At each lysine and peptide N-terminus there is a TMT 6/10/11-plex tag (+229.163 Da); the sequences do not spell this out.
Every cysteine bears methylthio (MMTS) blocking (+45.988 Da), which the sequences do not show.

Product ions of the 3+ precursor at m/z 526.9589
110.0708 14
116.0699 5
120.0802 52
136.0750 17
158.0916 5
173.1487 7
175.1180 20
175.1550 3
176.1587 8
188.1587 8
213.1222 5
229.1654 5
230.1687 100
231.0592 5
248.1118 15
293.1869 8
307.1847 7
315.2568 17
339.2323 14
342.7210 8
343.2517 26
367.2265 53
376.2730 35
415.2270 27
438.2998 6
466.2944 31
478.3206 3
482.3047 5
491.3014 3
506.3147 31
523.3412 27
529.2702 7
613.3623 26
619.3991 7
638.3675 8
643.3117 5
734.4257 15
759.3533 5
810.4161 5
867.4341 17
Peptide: HVFVGGDDFK
Certainty: confident, 99%
Runners-up: none
Modifications: only the fixed ones
Explained intensity: 65%
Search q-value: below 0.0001
Precursor neutral mass: 1577.855 Da
Identified fragments:
ion	m/z
y1 +K	376.2730
y2 +F	523.3412
y3 +D	638.3675
y5 +GD	810.4161
y6 +G	867.4341
b1 +H	367.2265
b2 +V	466.2944
b3 +F	613.3623
b3^2	307.1847
y2-NH3	506.3147
a1	339.2323
a2	438.2998
DD internal	231.0592
immonium H	110.0708
immonium F	120.0802
tag ion	230.1687

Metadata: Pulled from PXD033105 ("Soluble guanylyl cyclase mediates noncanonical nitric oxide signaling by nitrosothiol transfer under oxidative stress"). Organisms in this study: Mus musculus and Rattus norvegicus. The study asks how soluble guanylyl cyclase (GC1) alpha subunit transfers nitrosothiols to other proteins (transnitrosation) under oxidative stress, including to oxidized thioredoxin 1 and RhoA. Cysteine S-nitrosation targets were identified by TMT-labelled quantitative proteomics with biotin-switch enrichment of modified peptides. The digestion used trypsin. The spectra were recorded on Q Exactive HF.